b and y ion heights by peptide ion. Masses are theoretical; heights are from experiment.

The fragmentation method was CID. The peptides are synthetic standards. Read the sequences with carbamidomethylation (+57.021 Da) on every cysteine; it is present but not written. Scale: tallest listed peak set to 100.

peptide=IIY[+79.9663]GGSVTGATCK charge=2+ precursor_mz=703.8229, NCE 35
[227.175,9] b2
[307.143,4] y2
[408.191,11] y3
[440.713,1] y9 2+
[470.205,25] b3
[479.228,3] y4
[527.227,5] b4
[536.250,19] y5
[584.248,4] b5
[590.739,12] y11 2+
[637.297,32] y6
[647.281,26] y12 2+
[671.280,11] b6
[736.366,10] y7
[770.348,6] b7
[823.398,11] y8
[871.396,4] b8
[880.419,12] y9
[928.418,2] b9
[937.441,44] y10
[999.455,5] b10
[1100.502,1] b11
[1180.470,100] y11
[1260.533,1] b12

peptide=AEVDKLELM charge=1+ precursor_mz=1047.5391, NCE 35
[415.182,3] b4
[543.277,8] b5
[633.364,6] y5
[656.361,33] b6
[748.391,5] y6
[785.404,42] b7
[847.459,6] y7
[898.488,100] b8

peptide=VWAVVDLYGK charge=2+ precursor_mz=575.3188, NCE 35
[204.134,2] y2
[286.155,34] b2
[357.192,16] b3
[367.198,4] y3
[456.261,12] b4
[480.282,3] y4
[525.785,8] y9 2+
[555.329,5] b5
[595.309,10] y5
[670.356,1] b6
[694.377,32] y6
[783.440,2] b7
[793.445,24] y7
[864.483,100] y8
[946.503,4] b8
[1050.562,3] y9

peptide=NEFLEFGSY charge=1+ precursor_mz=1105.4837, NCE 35
[391.161,16] b3
[473.203,5] y4
[504.245,9] b4
[602.246,12] y5
[633.288,31] b5
[715.330,12] y6
[780.356,43] b6
[837.378,19] b7
[862.398,14] y7
[924.410,100] b8
[991.441,2] y8

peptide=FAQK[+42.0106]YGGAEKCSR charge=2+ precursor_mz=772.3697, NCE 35
[262.151,3] y2
[347.171,6] b3
[369.184,2] b6 2+
[397.695,3] b7 2+
[422.182,14] y3
[497.735,1] b9 2+
[514.235,2] y9 2+
[517.277,16] b4
[550.277,24] y4
[599.288,16] y10 2+
[663.317,27] y11 2+
[679.319,14] y5
[680.340,13] b5
[698.836,20] y12 2+
[737.362,4] b6
[750.356,9] y6
[807.378,23] y7
[864.399,100] y8
[865.420,16] b8
[994.463,8] b9
[1027.463,93] y9
[1122.558,2] b10
[1197.568,25] y10
[1282.589,3] b11
[1325.627,3] y11
[1369.620,2] b12

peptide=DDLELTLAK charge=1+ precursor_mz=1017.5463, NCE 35
[331.234,12] y3
[344.145,12] b3
[432.282,30] y4
[473.188,20] b4
[545.366,37] y5
[586.272,20] b5
[674.408,10] y6
[687.320,39] b6
[787.492,100] y7
[800.404,18] b7
[871.441,27] b8
[902.519,39] y8

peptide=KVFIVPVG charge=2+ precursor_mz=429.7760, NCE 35
[175.108,3] y2
[228.171,2] b2
[272.160,82] y3
[342.726,55] b6 2+
[371.229,44] y4
[375.239,3] b3
[392.260,100] b7 2+
[484.313,2] y5
[488.323,43] b4
[587.392,97] b5
[631.381,3] y6
[684.444,11] b6
[783.513,5] b7

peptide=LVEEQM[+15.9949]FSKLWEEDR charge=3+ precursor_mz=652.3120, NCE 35
[213.160,4] b2
[290.146,2] y2
[419.188,4] y3
[424.201,1] y6 2+
[471.245,1] b4
[488.248,2] y7 2+
[531.764,3] y8 2+
[548.231,14] y4
[554.771,7] b9 2+
[599.304,2] b5
[605.299,2] y9 2+
[611.313,6] b10 2+
[678.816,3] y10 2+
[704.352,7] b11 2+
[734.310,13] y5
[742.846,4] y11 2+
[746.339,1] b6
[768.874,3] b12 2+
[807.367,9] y12 2+
[847.394,4] y6
[871.888,100] y13 2+
[890.909,3] b14 2+
[893.407,2] b7
[921.422,7] y14 2+
[980.439,3] b8
[1108.534,2] b9
[1221.618,3] b10

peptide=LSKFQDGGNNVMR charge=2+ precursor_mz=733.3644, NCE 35
[306.159,5] y2
[329.218,7] b3
[345.671,2] y6 2+
[405.228,4] y3
[474.233,2] b9 2+
[476.287,24] b4
[519.271,10] y4
[531.254,1] b10 2+
[569.259,5] y10 2+
[604.345,10] b5
[633.314,77] y5
[646.309,1] b12 2+
[676.822,30] y12 2+
[690.335,10] y6
[719.372,51] b6
[747.357,100] y7
[776.394,2] b7
[833.415,2] b8
[862.384,49] y8
[947.458,4] b9
[990.442,52] y9
[1061.501,3] b10
[1137.511,64] y10
[1160.569,5] b11
[1265.606,2] y11
[1291.610,6] b12